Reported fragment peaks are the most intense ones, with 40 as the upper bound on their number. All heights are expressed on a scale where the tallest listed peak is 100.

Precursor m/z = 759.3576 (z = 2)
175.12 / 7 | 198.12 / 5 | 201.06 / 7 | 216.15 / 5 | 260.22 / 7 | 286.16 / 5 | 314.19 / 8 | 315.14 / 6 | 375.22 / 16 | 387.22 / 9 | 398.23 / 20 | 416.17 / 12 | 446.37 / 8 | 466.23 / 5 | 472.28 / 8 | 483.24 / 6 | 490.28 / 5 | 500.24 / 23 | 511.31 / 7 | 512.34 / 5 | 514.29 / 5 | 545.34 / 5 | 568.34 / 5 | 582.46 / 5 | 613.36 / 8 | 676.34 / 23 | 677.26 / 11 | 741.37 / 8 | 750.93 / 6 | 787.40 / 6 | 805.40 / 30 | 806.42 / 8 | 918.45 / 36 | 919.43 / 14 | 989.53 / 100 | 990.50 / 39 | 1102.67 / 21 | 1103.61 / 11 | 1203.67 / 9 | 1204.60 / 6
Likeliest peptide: AENTIALEGEDAER
Match confidence: 99%
Chemical formula: C61H100N18O27
Theoretical neutral mass: 1516.7005 Da
Precursor error: +0.1 ppm
Bonds covered: 10 of 13
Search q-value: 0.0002
Residues whose order the peaks leave open: A1-E2, G9-E10, A12-E13
Identified fragments: 175.12 y1 | 201.06 b2 | 286.16 y2-H2O | 315.14 b3 | 375.22 y3 | 398.23 b4-H2O | 416.17 b4 | 472.28 y4-H2O | 490.28 y4 | 511.31 b5-H2O | 582.46 b6-H2O | 676.34 y6 | 677.26 y6 13C | 787.40 y7-H2O | 805.40 y7 | 806.42 y7 13C | 918.45 y8 | 919.43 y8 13C | 989.53 y9 | 990.50 y9 13C | 1102.67 y10 | 1103.61 y10 13C | 1203.67 y11 | 1204.60 y11 13C

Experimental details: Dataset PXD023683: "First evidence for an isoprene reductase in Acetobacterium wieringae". The sample: organism: enrichment culture (Acetobacterium wieringae and Comamonas sp.); material: cells; medium: H2/bicarbonate minimal medium; treatment: no isoprene; time: 10 days. Proteins were digested with trypsin. Note that the data were acquired on Orbitrap Fusion Lumos with HCD fragmentation. Expect fragment mass errors of up to 0.5 m/z.